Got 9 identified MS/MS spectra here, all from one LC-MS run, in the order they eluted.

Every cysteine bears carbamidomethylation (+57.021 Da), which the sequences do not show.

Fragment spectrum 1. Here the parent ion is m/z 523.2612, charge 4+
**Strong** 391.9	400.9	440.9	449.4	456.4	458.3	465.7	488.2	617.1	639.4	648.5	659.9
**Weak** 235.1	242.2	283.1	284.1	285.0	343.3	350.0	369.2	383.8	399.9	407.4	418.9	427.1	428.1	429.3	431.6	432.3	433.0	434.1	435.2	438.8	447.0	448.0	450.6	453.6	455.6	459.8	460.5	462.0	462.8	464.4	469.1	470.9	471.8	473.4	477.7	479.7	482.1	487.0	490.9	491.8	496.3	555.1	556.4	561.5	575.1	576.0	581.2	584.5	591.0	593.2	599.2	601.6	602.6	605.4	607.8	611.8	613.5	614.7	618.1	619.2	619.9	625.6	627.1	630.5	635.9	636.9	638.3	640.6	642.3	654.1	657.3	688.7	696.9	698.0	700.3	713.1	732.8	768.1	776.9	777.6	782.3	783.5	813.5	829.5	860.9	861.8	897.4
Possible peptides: {"IKKGEAADENEKKEPTSSE": 0.99}
Mass error: -0.9 ppm
Source protein: Putative nucleosome assembly protein C364.06 (SPCC364.06, O59797)
Taxon: Schizosaccharomyces pombe
Fragment ions: y2 235.1, y10^2+ 575.1, y11^2+ 639.4, y12^2+ 696.9, y13^2+ 732.8, y14^2+ 768.1, y16^2+ 860.9, y17^3+ 617.1, y18^3+ 659.9, b2 242.2, b5 556.4, b8 813.5, b8^2+ 407.4, b11^2+ 593.2, b12-H2O^2+ or b18^3+ 648.5

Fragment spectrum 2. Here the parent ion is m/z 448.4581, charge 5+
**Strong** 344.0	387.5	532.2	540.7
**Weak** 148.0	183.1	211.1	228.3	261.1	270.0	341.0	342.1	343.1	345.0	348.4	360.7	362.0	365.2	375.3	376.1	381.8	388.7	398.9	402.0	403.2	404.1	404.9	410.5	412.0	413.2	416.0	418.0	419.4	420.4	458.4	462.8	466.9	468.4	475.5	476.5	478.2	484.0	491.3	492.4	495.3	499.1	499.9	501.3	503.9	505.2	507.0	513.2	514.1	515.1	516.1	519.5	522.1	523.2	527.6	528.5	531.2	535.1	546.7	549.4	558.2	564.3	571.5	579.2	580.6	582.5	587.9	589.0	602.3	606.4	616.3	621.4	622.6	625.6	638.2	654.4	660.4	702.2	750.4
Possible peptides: {"LNHLASTVKDPLAKKAFQKE": 0.99}
Mass error: +0.4 ppm
Source protein: Probable UTP--glucose-1-phosphate uridylyltransferase (fyu1, P78811)
Taxon: Schizosaccharomyces pombe
Fragment ions: y8^2+ 475.5, y10^2+ 580.6, y10^3+ 387.5, y11^2+ 638.2, b3^2+ 183.1, b5 549.4, b10^2+ 540.7, b11^2+ 589.0

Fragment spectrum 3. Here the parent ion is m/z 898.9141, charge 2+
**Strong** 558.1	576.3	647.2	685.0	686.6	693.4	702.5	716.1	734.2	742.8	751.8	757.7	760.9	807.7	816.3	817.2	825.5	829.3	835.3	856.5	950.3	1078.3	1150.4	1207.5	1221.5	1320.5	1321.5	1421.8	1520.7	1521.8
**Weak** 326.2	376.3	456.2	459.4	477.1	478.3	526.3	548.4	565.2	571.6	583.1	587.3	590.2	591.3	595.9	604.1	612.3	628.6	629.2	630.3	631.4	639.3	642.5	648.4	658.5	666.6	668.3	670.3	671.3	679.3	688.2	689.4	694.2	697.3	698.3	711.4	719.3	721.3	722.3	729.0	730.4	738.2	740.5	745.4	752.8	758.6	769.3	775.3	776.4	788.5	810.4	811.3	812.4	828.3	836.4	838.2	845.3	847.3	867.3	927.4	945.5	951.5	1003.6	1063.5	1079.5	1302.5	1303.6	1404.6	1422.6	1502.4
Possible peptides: {"NM[Oxidation]KSVASTDQELTVEE": 0.99}
Mass error: -0.5 ppm
Source protein: Checkpoint signal transducer rad24 (rad24, P42656)
Taxon: Schizosaccharomyces pombe
Fragment ions: y5 590.2, y6 719.3, y7 847.3, y10 1150.4, y11 1221.5, y12 1320.5, b5 576.3, b6 647.2, b7 734.2, b8 835.3, b9 950.3, b10 1078.3, b11 1207.5, b13 1421.8, b14 1520.7, b15^2+ 825.5, y7-H2O 829.3, b5-H2O 558.1, b6-H2O 629.2, y4 or b4 477.1, b12-H2O or y12-H2O 1302.5, y5 M+1 591.3, b8 M+1 836.4, b9 M+1 951.5, b10 M+1 1079.5, y12 M+1 1321.5, b13 M+1 1422.6, b14 M+1 1521.8

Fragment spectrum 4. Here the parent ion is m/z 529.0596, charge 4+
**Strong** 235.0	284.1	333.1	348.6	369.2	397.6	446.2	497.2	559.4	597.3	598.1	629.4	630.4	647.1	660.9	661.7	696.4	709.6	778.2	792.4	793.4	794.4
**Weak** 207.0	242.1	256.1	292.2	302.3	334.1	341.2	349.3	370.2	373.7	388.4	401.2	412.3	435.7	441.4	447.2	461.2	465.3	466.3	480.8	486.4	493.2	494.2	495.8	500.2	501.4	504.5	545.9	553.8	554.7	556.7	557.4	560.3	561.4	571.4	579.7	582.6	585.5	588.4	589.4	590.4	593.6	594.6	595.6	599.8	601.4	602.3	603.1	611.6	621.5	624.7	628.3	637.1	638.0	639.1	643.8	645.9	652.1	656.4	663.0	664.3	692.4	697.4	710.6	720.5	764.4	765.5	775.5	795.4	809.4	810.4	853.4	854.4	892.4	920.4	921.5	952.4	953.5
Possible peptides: {"RVLPYYKSTIVPHILKGE": 0.99}
Mass error: -0.1 ppm
Source protein: Phosphoglycerate mutase (gpm1, P36623)
Taxon: Schizosaccharomyces pombe
Fragment ions: y3 333.1, y4 446.2, y5 559.4, y6 696.4, y6^2+ 348.6, y7 793.4, y10^2+ 553.8, y11^2+ 597.3, y12^2+ 661.7, b2 256.1, b3 369.2, b4 466.3, b5 629.4, b6 792.4, b8^2+ 504.5, b9^2+ 554.7, b10^2+ 611.6, b11^2+ 660.9, b12^2+ 709.6, b13^2+ 778.2, b10-H2O^2+ 602.3, a3 341.2, a5 601.4, a6 764.4, b3 M+1 370.2, y4 M+1 447.2, y5 M+1 560.3, b5 M+1 630.4, y6 M+1 697.4, y7 M+1 794.4

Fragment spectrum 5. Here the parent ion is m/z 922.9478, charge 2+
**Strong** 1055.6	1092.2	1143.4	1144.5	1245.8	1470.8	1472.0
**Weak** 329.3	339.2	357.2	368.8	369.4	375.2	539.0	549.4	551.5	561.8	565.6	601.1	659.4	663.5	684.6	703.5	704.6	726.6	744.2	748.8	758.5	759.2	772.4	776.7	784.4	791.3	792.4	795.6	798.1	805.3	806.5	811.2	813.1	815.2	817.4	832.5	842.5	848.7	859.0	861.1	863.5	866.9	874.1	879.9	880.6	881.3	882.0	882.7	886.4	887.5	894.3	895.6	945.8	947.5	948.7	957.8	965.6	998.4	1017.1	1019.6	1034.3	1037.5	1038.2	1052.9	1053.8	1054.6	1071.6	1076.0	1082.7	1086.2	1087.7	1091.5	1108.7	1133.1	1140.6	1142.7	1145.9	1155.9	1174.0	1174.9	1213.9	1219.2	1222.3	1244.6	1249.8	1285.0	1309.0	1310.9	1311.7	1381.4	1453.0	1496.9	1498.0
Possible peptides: {"TSSVPETPVGVSAANVSNE": 0.90}
Mass error: +0.6 ppm
Source protein: SAGA complex/transcription factor TFIID complex subunit Taf12 (taf12, O13722)
Taxon: Schizosaccharomyces pombe
Fragment ions: y8 791.3, y10 947.5, y12 1143.4, y13 1244.6, y15 1470.8, b4 375.2, b11 1054.6, b16 1496.9, b4-H2O 357.2, b9-H2O 880.6, y8 M+1 792.4

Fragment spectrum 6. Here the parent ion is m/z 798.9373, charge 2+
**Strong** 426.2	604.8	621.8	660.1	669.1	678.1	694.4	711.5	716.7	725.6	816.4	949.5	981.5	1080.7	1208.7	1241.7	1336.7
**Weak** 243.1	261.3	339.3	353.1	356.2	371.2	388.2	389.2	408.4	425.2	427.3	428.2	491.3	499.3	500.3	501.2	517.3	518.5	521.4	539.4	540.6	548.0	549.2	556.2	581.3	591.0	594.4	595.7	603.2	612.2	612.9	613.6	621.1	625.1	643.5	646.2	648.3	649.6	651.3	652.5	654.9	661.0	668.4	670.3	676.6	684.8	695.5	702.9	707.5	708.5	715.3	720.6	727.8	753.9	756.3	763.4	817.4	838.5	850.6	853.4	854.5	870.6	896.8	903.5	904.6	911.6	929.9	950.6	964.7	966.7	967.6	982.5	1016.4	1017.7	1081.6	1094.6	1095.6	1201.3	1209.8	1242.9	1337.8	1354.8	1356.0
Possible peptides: {"LELPKLSPAMQQIE": 0.99}
Mass error: +0.5 ppm
Source protein: BAG family molecular chaperone regulator 1B (bag102, O59739)
Taxon: Schizosaccharomyces pombe
Fragment ions: y3 389.2, y4 517.3, y5 648.3, y7 816.4, y8 903.5, y9 1016.4, y11 1241.7, y11^2+ 621.8, y12 1354.8, y12^2+ 678.1, b2 243.1, b3 356.2, b5 581.3, b6 694.4, b9 949.5, b10 1080.7, b11 1208.7, b12 1336.7, b13^2+ 725.6, y3-H2O 371.2, y4-H2O 499.3, b7-H2O 763.4, a4 425.2, b12^2+ or y12-H2O^2+ 669.1, b6 M+1 695.5, y7 M+1 817.4, y8 M+1 904.6, b9 M+1 950.6, b10 M+1 1081.6, b11 M+1 1209.8, b12 M+1 1337.8, y12 M+1 1356.0

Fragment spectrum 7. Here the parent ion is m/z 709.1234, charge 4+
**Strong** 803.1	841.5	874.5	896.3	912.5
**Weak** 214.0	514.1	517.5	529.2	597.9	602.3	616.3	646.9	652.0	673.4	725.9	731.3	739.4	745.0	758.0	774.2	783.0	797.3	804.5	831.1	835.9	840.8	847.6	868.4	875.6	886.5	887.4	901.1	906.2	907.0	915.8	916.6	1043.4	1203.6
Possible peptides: {"VNVDSSGRVEPEDFVGIFNVLKKGVE": 0.99}
Mass error: -0.5 ppm
Source protein: Fimbrin (fim1, O59945)
Taxon: Schizosaccharomyces pombe
Fragment ions: y8 886.5, y12^2+ 652.0, y14^2+ 783.0, y16^3+ 597.9, y20^3+ 745.0, y22^3+ 803.1, y23^3+ 841.5, y24^3+ 874.5, y25^3+ 912.5, b2 214.0, b6 602.3, y14-H2O^2+ or y21^3+ 774.2, y8 M+1 887.4

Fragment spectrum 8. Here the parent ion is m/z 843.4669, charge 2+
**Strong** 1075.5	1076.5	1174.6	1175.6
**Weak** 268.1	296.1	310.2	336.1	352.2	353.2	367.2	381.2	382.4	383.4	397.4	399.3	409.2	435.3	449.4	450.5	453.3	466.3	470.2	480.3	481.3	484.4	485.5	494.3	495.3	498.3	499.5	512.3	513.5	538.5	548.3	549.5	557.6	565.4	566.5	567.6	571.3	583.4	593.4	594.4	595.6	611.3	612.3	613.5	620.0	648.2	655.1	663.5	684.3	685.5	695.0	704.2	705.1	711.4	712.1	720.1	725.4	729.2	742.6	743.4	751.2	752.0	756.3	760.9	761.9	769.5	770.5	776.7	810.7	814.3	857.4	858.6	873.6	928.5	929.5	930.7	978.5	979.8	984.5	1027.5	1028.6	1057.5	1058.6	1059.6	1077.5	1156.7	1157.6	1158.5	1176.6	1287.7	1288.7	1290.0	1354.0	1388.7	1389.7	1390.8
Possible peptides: {"LALTIVPFFLTHNAE": 0.99}
Mass error: +0.2 ppm
Source protein: 26S proteasome regulatory subunit rpn1 (rpn1, P87048)
Taxon: Schizosaccharomyces pombe
Fragment ions: y4 470.2, y5 571.3, y6 684.3, y8 978.5, y9 1075.5, y10 1174.6, y11 1287.7, y12 1388.7, b4 399.3, b5 512.3, b6 611.3, y9-NH3 1058.6, b4-H2O 381.2, b5-H2O 494.3, b6-H2O 593.4, b4-H2O M+1 382.4, b6 M+1 612.3, y6 M+1 685.5, y9-NH3 M+1 1059.6, y9 M+1 1076.5, y10 M+1 1175.6, y11 M+1 1288.7, y12 M+1 1389.7

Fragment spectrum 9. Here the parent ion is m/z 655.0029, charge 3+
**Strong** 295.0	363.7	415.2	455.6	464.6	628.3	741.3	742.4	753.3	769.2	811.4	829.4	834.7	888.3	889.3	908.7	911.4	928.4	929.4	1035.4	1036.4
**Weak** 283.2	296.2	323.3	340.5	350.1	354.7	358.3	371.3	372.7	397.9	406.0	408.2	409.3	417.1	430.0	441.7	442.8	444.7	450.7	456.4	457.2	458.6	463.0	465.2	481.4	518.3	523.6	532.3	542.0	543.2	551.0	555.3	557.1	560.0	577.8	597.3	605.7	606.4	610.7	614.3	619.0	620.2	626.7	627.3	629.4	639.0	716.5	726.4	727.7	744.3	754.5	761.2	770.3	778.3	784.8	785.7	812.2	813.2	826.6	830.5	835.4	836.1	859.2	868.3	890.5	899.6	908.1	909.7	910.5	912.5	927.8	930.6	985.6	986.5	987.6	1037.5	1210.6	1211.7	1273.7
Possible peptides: {"IAPNFANTVPGQPTFLFE": 0.90}
Mass error: -0.9 ppm
Source protein: Putative leucine--tRNA ligase, cytoplasmic (lrs1, Q10490)
Taxon: Schizosaccharomyces pombe
Fragment ions: y2 295.0, y3 408.2, y4 555.3, y6 753.3, y9 1035.4, b5 543.2, b6 614.3, b8 829.4, b9 928.4, b9^2+ 464.6, b12 1210.6, b12^2+ 605.7, b15^2+ 778.3, b16^2+ 834.7, b17^2+ 908.7, b8-H2O 811.4, b9-NH3 911.4, b9-H2O^2+ 455.6, b17-H2O^2+ 899.6, y3 M+1 409.3, y6 M+1 754.5, b8 M+1 830.5, b9-NH3 M+1 912.5, b9 M+1 929.4, y9 M+1 1036.4, b12 M+1 1211.7

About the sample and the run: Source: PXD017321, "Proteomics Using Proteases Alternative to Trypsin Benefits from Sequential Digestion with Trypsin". Organism of origin: Schizosaccharomyces pombe OY26. The sample: strain: oy26; material: whole cell lysate; extract: in-gel digest with GluC. The enzyme used for digestion was Glu-C. Run on LTQ Orbitrap Elite, fragmented with CID. Fragment masses are of low resolution, good to about 0.5 m/z.